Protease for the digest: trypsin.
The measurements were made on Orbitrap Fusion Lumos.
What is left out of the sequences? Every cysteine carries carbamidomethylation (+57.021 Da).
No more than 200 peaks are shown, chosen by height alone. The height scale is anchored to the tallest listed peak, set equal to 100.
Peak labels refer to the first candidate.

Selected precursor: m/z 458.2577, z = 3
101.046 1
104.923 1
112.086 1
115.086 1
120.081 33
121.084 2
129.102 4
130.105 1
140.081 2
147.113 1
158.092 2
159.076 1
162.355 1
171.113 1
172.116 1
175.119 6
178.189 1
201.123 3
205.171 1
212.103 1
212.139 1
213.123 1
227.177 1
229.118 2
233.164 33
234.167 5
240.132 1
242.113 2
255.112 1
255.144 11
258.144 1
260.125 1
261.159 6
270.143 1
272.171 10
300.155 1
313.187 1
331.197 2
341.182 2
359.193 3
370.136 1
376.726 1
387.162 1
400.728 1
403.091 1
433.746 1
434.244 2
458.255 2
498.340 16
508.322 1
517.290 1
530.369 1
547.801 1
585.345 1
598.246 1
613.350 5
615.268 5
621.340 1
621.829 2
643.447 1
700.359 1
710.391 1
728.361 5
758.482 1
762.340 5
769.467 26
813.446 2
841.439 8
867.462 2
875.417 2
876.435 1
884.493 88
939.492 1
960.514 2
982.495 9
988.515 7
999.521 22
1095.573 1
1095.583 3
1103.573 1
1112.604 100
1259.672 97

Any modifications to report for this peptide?
No modification to report.

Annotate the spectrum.
- 175.12: y(1)
- 272.17: y(2)
- 498.34: y(4)
- 769.47: y(6)
- 884.49: y(7)
- 999.52: y(8)
- 1112.60: y(9)
- 1259.67: y(10)
- 261.16: b(2)
- 875.42: b(7)
- 988.52: b(8)
- 158.09: y(1)-NH3
- 255.14: y(2)-NH3
- 376.73: y(6)-NH3^2
- 867.46: y(7)-NH3
- 433.75: y(7)-H2O^2
- 982.50: y(8)-NH3
- 1095.58: y(9)-NH3
- 547.80: y(9)-H2O^2
- 621.34: y(10)-H2O^2
- 621.83: y(10)-NH3^2
- 233.16: a(2)
- 960.51: a(8)
- 458.26: prec^3
- 201.12: LD-CO internal
- 227.18: LL internal
- 229.12: LD internal
- 387.16: DDR internal
- 112.09: imm(R-NH3)
- 120.08: imm(F)
- 121.08: imm(F) 13C
- 234.17: a(2) 13C

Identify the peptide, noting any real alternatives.
LFLDDRDLLPR
Est. probability: 0.99

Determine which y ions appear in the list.
y1, y2, y4, y6, y7, y8, y9 and y10.

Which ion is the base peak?
At m/z 1112.604 the ion is y(9), which denotes the last 9 residues (LDDRDLLPR), charge 1+.

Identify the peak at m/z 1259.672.
m/z: 1259.672 | Ion: y(10) | Description: the last 10 residues (FLDDRDLLPR), charge 1+